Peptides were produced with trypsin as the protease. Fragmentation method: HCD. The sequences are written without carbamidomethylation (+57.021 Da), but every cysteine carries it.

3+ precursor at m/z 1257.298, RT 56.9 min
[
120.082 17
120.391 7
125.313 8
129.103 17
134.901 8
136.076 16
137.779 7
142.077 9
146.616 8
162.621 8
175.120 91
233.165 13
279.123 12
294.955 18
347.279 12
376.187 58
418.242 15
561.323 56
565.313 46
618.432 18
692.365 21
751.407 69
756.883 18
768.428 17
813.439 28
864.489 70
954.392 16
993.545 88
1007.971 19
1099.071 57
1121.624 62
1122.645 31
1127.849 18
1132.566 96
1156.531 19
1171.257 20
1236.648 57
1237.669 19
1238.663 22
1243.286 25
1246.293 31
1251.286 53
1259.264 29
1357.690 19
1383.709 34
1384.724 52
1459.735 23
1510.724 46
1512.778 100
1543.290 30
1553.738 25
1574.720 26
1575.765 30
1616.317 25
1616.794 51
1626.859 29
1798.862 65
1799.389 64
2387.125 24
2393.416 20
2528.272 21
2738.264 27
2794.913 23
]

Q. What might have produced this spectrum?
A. LFDYFNQEVFRDNNGTALLEFDKELSVFKDR
Match confidence: fairly high, 90%

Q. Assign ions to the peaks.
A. 120.082 is immonium F | 136.076 is immonium Y | 175.120 is y1 | 233.165 is a2 | 376.187 is b3 | 418.242 is y3 | 561.323 is y9++ | 565.313 is y4 | 692.365 is y11++ | 751.407 is y6 | 756.883 is y12++ | 813.439 is y13++ | 864.489 is y7 | 993.545 is y8 | 1121.624 is y9 | 1156.531 is b9 | 1236.648 is y10 | 1251.286 is precursor-H2O+++ | 1383.709 is y11 | 1384.724 is y11 M+1 | 1512.778 is y12 | 1553.738 is b26++ | 1574.720 is b12 | 1616.317 is y27++ | 2387.125 is b20

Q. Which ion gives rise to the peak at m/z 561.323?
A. The annotation at m/z 561.323 is y9++, which stands for the last 9 residues (KELSVFKDR), charge 2+.